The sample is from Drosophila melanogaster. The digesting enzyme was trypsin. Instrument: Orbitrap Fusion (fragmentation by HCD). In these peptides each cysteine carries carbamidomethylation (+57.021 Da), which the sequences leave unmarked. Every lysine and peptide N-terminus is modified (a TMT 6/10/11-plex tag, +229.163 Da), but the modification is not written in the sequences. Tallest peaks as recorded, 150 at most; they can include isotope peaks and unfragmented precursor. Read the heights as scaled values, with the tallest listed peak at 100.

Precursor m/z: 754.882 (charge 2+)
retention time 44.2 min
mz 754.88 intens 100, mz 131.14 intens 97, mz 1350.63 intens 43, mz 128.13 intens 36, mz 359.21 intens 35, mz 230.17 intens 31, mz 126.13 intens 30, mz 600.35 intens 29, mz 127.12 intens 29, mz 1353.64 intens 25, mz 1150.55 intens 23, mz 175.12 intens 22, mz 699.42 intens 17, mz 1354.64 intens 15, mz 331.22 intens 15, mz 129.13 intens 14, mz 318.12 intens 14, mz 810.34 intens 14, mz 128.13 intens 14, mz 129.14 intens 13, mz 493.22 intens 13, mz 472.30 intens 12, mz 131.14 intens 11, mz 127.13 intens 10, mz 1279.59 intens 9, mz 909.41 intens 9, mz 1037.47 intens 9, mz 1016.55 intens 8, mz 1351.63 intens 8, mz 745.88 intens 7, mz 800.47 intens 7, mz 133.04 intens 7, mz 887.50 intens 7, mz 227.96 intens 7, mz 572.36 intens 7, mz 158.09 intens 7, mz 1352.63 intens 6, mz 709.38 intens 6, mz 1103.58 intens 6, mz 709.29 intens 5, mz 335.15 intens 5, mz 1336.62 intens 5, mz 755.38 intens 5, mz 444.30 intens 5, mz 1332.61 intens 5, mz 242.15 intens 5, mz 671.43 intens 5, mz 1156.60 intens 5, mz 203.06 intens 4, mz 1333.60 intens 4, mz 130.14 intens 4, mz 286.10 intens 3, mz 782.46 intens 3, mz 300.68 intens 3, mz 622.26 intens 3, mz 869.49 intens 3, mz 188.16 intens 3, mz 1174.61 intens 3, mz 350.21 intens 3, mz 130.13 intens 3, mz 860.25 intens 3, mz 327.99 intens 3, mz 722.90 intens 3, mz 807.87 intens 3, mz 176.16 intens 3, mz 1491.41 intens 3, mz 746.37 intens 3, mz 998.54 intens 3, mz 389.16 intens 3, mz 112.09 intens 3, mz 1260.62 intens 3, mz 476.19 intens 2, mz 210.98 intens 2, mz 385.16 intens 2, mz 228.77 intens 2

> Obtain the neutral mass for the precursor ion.
1507.749 Da. Working: subtract the proton mass 1.00728 from the m/z, then multiply by 2.

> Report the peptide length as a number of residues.
It has 11 residues.

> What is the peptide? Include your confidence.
{"ELQVTSESACR": "99%"}

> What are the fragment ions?
112.09 [imm R-NH3] | 126.13 [tag reporter] | 127.12 [tag reporter] | 127.13 [tag reporter] | 128.13 [tag reporter] | 128.13 [tag reporter] | 129.13 [tag reporter] | 129.14 [tag reporter] | 130.13 [tag reporter] | 130.14 [tag reporter] | 131.14 [tag reporter] | 131.14 [tag reporter] | 133.04 [imm C(cam)] | 158.09 [y1-NH3] | 175.12 [y1] | 230.17 [cleaved tag] | 242.15 [LQ internal] | 318.12 [y2-NH3] | 331.22 [a1] | 335.15 [y2] | 359.21 [b1] | 389.16 [y3-NH3] | 444.30 [a2] | 472.30 [b2] | 476.19 [y4-NH3] | 493.22 [y4] | 572.36 [a3] | 600.35 [b3] | 622.26 [y5] | 671.43 [a4] | 699.42 [b4] | 709.29 [y6] | 745.88 [precursor-H2O^2] | 746.37 [precursor-H2O^2 M+1] | 754.88 [precursor^2] | 755.38 [precursor^2 M+1] | 782.46 [b5-H2O] | 800.47 [b5] | 810.34 [y7] | 869.49 [b6-H2O] | 887.50 [b6] | 909.41 [y8] | 998.54 [b7-H2O] | 1016.55 [b7] | 1037.47 [y9] | 1103.58 [b8] | 1150.55 [y10] | 1156.60 [b9-H2O] | 1174.61 [b9]

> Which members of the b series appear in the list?
b1, b2, b3, b4, b5, b6, b7, b8 and b9.